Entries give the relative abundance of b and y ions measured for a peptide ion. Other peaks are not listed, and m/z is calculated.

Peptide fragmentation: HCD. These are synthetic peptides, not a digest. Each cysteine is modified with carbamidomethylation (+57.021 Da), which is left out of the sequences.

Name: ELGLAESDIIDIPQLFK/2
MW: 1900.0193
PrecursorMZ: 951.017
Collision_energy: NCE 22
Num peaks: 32
147.113 5 y1
243.134 2 b2
294.181 9 y2
300.155 7 b3
407.265 4 y3
413.239 10 b4
484.277 10 b5
535.324 1 y4
613.319 11 b6
632.377 100 y5
700.351 4 b7
744.901 2 y13^2+
745.461 12 y6
801.443 2 y14^2+
815.378 9 b8
829.954 8 y15^2+
860.488 29 y7
886.496 1 y16^2+
928.462 16 b9
973.572 28 y8
1041.546 10 b10
1086.656 9 y9
1156.573 11 b11
1201.683 10 y10
1269.657 25 b12
1288.715 20 y11
1417.757 16 y12
1488.794 15 y13
1494.769 1 b14
1607.853 2 b15
1658.900 1 y15
1754.921 1 b16

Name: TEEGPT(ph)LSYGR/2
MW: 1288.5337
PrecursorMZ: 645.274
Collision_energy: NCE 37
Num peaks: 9
175.119 15 y1
231.098 60 b2
232.140 13 y2
360.140 4 b3
395.204 19 y3
437.197 5 y7^2+
482.236 100 y4
595.320 38 y5
930.408 5 y8

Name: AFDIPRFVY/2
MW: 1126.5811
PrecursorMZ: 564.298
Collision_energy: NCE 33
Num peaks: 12
182.081 12 y1
219.113 23 b2
334.140 51 b3
447.224 1 b4
584.319 2 y4
681.372 100 y5
700.378 4 b6
794.456 26 y6
847.446 5 b7
909.483 65 y7
946.515 7 b8
1056.551 3 y8

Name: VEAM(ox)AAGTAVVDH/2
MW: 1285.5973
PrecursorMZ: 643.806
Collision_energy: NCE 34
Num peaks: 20
156.077 85 y1
229.118 100 b2
271.104 93 y2
300.155 65 b3
370.172 71 y3
447.191 15 b4
469.241 26 y4
494.232 7 y10^2+
518.228 6 b5
529.750 4 y11^2+
540.278 22 y5
589.265 3 b6
641.325 13 y6
698.347 68 y7
769.384 55 y8
818.371 2 b9
840.421 60 y9
987.456 9 y10
1058.494 13 y11
1187.536 2 y12

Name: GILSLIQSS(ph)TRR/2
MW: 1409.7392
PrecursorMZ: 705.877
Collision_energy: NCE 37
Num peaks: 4
171.113 53 b2
175.119 100 y1
284.197 40 b3
371.229 44 b4

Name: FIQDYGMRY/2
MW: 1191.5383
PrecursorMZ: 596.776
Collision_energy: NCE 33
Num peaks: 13
182.081 2 y1
261.160 14 b2
338.182 7 y2
345.157 3 y5^2+
389.218 3 b3
466.700 1 y7^2+
469.223 6 y3
504.245 2 b4
526.244 39 y4
689.308 61 y5
804.334 48 y6
932.393 100 y7
1045.477 6 y8